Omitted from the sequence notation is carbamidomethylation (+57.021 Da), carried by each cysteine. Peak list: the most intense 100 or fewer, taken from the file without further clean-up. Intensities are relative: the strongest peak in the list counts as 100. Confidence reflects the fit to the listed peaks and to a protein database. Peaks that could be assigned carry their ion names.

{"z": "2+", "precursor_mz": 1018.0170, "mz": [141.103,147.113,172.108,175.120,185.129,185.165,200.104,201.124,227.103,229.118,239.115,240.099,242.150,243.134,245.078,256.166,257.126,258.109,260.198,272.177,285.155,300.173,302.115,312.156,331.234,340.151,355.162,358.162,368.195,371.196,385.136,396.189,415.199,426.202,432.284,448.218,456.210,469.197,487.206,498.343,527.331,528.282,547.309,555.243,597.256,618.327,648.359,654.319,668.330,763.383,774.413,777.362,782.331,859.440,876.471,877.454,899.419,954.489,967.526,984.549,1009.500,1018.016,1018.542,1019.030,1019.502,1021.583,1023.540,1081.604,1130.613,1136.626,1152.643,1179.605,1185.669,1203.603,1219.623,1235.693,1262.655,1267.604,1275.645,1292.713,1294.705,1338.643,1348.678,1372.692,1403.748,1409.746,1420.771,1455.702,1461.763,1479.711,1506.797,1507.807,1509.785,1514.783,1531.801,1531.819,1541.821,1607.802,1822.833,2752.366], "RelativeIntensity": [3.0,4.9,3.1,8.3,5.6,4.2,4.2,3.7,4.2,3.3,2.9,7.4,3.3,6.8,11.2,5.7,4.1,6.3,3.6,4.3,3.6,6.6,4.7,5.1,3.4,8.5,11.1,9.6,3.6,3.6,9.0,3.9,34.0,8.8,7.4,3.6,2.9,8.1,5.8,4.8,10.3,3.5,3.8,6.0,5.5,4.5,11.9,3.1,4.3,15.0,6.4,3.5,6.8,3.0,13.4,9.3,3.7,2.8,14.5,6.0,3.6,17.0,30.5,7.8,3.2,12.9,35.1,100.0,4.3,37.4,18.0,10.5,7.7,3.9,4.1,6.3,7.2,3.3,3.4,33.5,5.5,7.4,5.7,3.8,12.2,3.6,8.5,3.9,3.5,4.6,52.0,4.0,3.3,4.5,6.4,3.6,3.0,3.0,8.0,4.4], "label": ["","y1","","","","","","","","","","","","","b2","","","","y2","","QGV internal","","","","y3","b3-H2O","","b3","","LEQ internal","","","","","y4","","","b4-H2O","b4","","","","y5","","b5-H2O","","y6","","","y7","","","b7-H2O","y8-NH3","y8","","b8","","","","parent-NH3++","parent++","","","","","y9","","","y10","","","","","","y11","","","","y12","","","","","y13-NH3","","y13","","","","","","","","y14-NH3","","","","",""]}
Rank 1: EDLEQQGVIFLDTDTALK, high, 99%
Modified residues: none
Molecular formula: C89H143N21O33
Monoisotopic mass: 2034.0157 Da
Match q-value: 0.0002
Protein match: FeS cluster assembly protein SufB (sufB, A0ABY3Z8R3)
Residues: 142-159
Observed mass: 2034.019 Da

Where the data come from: Sample source (organism): Streptomyces rimosus subsp. rimosus. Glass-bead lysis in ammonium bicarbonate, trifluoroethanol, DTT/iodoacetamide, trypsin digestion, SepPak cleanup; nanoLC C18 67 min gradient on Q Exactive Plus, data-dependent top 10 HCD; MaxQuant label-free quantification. Conditions of this sample: material: cells. Peptides were produced with trypsin as the protease. These are deconvoluted peaks, so an ion of higher charge, the precursor included, can appear at its 1+ m/z.